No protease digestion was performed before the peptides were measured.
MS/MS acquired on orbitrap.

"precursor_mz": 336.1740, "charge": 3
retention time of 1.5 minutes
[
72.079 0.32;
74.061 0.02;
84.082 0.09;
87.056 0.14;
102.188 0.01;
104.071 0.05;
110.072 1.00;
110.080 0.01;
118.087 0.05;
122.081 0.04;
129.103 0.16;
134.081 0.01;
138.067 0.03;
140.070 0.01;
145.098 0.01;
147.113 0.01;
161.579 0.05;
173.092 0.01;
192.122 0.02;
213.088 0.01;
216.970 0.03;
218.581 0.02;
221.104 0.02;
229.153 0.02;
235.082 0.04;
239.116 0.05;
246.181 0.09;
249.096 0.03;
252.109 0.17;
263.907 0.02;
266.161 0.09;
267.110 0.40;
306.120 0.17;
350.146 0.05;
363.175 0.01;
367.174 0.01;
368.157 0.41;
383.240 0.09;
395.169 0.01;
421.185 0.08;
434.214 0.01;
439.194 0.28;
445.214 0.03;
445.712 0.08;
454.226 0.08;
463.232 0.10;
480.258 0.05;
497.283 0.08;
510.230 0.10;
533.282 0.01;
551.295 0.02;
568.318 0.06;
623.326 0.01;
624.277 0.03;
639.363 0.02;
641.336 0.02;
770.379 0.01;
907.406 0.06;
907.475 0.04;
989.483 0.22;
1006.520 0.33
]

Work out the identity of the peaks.
- y1 +V, 118.087
- y2 +K, 246.181
- y3 +H, 383.240
- y3 2+, 192.122
- y4 +N, 497.283
- y5 +A, 568.318
- y6 +A, 639.363
- b2 +HE, 267.110
- b3 +T, 368.157
- b4 +A, 439.194
- b5 +A, 510.230
- b6 +N, 624.277
- b8 2+ +HK, 445.214
- y2-NH3, 229.153
- y4-NH3, 480.258
- y5-NH3, 551.295
- b2-H2O, 249.096
- b3-H2O, 350.146
- b4-H2O, 421.185
- a2, 239.116
- internal-TA-CO, 145.098
- internal-TA, 173.092
- internal-NH, 252.109
- internal-HK, 266.161
- imm V, 72.079
- imm T, 74.061
- imm K-NH3, 84.082
- imm N, 87.056
- imm H, 110.072

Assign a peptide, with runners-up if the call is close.
HETAANHKV
Posterior probability: 0.99

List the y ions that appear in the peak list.
y1, y2, y3, y4, y5 and y6.

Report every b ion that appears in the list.
b2, b3, b4, b5, b6 and b8.

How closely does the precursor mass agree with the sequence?
From the calculated m/z, 336.1737, an error of +1.0 ppm follows.